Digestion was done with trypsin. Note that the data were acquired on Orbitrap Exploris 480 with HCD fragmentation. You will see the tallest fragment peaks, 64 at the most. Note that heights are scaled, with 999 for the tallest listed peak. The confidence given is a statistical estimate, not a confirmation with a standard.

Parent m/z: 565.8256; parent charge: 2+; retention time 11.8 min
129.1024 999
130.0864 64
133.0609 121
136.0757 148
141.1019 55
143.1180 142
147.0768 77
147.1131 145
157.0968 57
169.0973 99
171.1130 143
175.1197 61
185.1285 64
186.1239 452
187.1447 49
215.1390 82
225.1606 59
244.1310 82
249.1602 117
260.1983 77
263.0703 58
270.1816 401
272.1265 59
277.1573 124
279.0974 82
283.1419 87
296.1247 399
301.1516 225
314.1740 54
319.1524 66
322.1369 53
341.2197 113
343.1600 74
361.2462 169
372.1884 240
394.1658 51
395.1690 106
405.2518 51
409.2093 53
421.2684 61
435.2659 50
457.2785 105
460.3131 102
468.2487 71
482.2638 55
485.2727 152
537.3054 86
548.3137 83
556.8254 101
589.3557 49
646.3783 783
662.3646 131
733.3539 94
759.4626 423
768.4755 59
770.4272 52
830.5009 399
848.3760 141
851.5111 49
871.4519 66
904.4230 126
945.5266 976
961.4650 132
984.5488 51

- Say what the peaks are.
  129.10 [y1-H2O]; 130.09 [y1-NH3]; 143.12 [int IG-CO]; 147.11 [y1]; 169.10 [b2-NH3]; 171.11 [int IG]; 185.13 [int AI]; 186.12 [b2]; 187.14 [int TL-CO]; 215.14 [int TL]; 244.13 [int KD]; 260.20 [y2]; 283.14 [b3-H2O]; 301.15 [b3]; 361.25 [y3]; 372.19 [b4]; 457.28 [a5]; 460.31 [y4]; 468.25 [b5-NH3]; 485.27 [b5]; 556.83 [p-H2O++]; 589.36 [y5]; 646.38 [y6]; 759.46 [y7]; 830.50 [y8]; 871.45 [b9]; 945.53 [y9]

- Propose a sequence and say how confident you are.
  GKDAIGEVTLK
Assignment confidence: very high, 99%

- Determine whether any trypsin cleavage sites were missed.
  The chain stayed uncut after K2, which makes 1.

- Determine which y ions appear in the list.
  y1, y2, y3, y4, y5, y6, y7, y8 and y9.

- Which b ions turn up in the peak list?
  b2, b3, b4, b5 and b9.